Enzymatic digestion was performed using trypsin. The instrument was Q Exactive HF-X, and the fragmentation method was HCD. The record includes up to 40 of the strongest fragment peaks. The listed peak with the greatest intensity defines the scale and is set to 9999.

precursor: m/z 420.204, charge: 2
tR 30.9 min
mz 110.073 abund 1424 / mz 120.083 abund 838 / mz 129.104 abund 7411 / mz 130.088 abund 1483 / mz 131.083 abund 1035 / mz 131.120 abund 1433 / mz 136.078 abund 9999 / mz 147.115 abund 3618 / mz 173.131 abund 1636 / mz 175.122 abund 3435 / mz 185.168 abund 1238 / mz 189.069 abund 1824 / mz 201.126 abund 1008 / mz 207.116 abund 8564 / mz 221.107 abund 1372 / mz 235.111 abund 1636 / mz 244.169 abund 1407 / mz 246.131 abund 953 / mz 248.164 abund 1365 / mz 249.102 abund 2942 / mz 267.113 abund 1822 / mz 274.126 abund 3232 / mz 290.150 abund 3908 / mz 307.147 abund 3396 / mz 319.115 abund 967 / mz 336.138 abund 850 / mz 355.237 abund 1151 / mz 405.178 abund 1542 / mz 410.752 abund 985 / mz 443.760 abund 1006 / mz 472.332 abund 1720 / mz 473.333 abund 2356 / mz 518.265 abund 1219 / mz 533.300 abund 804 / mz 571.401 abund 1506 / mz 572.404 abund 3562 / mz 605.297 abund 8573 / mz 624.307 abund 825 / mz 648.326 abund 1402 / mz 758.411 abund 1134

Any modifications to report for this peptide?
No modification to report.

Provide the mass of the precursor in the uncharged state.
First m/z − 1.00728, then × 2: 838.393 Da.

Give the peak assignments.
y1 +R 175.12, y2 +D 290.15, y3 +D 405.18, y4 +I 518.27, y5 +S 605.30, b2 +AY 235.11, a2 207.12, internal SI-28 173.13, internal SI 201.13, imm(Y) 136.08

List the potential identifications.
AYSIDDR, 99%

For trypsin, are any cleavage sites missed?
Zero.

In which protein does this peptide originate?
GNAT family N-acetyltransferase (MX635_04525, A0AAW8R8H7, Carnobacterium divergens), residues 84 to 90; number of other genes with the same peptide: 2.

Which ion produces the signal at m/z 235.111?
The peak at m/z 235.111 belongs to b2, i.e. the first 2 residues (AY), charge 1+.

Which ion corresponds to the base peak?
m/z 136.078, ion imm(Y), the immonium ion of tyrosine.